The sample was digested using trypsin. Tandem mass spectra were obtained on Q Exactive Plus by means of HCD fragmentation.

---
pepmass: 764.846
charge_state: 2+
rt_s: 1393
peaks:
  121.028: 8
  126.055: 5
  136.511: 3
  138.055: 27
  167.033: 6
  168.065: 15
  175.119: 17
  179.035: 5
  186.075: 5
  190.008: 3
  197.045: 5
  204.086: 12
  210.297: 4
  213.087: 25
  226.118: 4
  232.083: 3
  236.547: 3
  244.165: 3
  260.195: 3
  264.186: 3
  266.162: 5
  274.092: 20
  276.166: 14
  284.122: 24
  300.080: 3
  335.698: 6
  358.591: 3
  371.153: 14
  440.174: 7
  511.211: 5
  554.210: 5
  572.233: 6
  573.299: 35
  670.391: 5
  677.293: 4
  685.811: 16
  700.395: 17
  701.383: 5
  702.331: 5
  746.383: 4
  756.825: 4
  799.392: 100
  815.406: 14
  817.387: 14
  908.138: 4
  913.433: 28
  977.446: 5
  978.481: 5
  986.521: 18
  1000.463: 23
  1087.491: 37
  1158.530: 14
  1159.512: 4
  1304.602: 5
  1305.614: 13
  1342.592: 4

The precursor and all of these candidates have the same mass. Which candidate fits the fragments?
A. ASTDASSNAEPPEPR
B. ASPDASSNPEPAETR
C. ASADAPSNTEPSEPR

ASPDASSNPEPAETR, labeled B.

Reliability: 0.99
Peak annotations: 175.119 [y1+], 213.087 [int. PD], 276.166 [y2+], 284.122 [int. PDA], 371.153 [b4+], 511.211 [b6-H2O+], 572.233 [int. PDASSN], 573.299 [y5+], 677.293 [y13-NH3++], 685.811 [y13++], 702.331 [y6+], 799.392 [y7+], 913.433 [y8+], 1000.463 [y9+], 1087.491 [y10+], 1158.530 [y11+]